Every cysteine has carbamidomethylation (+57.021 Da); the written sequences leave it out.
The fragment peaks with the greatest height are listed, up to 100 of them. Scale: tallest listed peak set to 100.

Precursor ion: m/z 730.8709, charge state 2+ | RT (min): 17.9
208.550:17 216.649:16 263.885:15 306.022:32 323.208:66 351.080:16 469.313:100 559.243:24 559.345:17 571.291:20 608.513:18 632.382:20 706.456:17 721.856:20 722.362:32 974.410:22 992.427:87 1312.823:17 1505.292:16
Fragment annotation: 323.21 = internal-PPK, 469.31 = y4, 559.24 = b5, 721.86 = prec-H2O(2+), 722.36 = prec-NH3(2+), 974.41 = b10-H2O, 992.43 = b10
Hits: {"RASEDTTSGSPPKK": "60%"}
Measured neutral mass: 1459.727 Da

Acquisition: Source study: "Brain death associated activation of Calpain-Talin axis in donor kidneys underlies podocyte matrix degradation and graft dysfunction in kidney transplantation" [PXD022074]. Species of origin: Homo sapiens. Sample details: run type: fraction series; material: kidney cortex biopsy, pooled; fraction: gel slice 12. Proteins were subjected to digestion with trypsin. The measurements were made on Q Exactive HF.